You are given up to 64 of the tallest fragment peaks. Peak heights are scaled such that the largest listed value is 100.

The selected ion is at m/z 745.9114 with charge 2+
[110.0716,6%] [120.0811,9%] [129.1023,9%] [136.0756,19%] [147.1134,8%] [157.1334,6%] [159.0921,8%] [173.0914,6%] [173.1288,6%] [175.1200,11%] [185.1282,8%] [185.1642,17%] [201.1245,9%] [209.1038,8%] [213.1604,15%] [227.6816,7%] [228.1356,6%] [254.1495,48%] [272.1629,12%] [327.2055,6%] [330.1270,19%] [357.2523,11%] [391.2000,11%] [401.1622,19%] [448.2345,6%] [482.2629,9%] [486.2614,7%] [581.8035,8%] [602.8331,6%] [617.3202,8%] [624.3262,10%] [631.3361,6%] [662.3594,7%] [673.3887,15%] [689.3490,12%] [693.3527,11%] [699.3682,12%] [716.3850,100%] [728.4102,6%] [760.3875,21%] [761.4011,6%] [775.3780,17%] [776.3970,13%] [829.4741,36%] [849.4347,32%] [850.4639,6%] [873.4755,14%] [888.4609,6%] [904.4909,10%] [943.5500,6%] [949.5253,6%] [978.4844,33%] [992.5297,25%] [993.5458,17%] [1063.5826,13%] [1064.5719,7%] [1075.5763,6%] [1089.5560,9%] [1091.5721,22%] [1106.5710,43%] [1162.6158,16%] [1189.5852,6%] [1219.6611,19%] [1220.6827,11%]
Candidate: ATVLNYLPK(+43.01)C(+57.02)IR 90%
Error: +0.5 ppm
Matched intensity: 42%
Precursor neutral mass: 1489.808 Da
Order taken from the database: A1-T2, P8-K9, C10-I11
Labelled peaks: imm. Y = 136.0756 | b2 = 173.0914 | y1 = 175.1200 | b3-H2O = 254.1495 | b3 = 272.1629 | int(VLN) = 327.2055 | int(LNY) = 391.2000 | y3 = 448.2345 | b5-NH3 = 482.2629 | b6 = 662.3594 | y5-NH3 = 699.3682 | y5 = 716.3850 | y6 = 829.4741 | y7 = 992.5297 | y8-NH3 = 1089.5560 | y8 = 1106.5710 | y9 = 1219.6611

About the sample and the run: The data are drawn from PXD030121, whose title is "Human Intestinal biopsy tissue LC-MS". The sample was prepared from Homo sapiens. Conditions of this sample: material: colon biopsy tissue; clinical group: severe ulcerative colitis; treatment: none (no infliximab history). Proteolysis: trypsin. Run on Orbitrap Exploris 480, fragmented with HCD.